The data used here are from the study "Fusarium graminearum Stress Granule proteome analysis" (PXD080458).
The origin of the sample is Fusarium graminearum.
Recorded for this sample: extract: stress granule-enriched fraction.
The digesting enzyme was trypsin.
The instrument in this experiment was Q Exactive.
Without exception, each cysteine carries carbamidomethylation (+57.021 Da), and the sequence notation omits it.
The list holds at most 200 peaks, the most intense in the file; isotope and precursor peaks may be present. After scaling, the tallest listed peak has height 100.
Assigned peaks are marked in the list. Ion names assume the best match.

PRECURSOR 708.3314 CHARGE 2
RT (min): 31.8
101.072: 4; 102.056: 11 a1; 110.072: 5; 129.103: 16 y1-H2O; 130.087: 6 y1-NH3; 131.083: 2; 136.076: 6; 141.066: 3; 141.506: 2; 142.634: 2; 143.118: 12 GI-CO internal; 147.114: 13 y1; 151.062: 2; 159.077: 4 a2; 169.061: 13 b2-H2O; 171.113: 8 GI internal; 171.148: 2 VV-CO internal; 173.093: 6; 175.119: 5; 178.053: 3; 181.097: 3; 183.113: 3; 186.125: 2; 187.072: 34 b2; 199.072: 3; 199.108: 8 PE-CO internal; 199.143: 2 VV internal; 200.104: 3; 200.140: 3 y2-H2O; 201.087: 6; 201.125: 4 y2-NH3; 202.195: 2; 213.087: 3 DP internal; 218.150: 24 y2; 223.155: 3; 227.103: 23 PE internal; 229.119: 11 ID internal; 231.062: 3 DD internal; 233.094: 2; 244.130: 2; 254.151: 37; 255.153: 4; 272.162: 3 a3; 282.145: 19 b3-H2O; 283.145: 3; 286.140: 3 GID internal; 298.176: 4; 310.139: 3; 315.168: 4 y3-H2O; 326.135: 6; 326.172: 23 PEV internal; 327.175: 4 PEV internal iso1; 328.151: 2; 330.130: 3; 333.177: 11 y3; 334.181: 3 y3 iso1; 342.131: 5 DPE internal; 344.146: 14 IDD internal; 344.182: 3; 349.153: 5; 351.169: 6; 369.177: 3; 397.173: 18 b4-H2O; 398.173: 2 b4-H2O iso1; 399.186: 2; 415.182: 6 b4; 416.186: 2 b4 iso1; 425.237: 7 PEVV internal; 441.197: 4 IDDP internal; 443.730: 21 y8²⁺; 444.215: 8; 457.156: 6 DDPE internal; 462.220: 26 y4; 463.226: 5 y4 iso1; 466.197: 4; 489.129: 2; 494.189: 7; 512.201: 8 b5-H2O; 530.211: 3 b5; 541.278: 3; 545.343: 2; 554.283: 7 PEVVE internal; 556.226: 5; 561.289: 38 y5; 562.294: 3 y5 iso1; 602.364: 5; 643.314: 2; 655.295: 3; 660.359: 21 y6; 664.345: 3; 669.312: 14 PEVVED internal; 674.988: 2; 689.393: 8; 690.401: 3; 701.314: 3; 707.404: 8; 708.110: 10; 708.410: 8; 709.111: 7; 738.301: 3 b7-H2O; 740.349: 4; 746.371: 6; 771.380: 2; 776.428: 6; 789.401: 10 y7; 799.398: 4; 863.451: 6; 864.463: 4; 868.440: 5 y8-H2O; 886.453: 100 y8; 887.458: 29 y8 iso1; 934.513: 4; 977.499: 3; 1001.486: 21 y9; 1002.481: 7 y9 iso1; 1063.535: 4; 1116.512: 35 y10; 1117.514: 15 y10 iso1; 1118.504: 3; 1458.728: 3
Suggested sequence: EGIDDPEVVEDAK
Estimated probability: 99%
Also possible: nothing close
Mods: none; Monoisotopic mass: 1414.6464 Da; Mass error: +1.3 ppm; Matched intensity: 71%; Bond coverage: 11 of 12; Precursor neutral mass: 1414.648 Da; Stretches of unproven order: E1-G2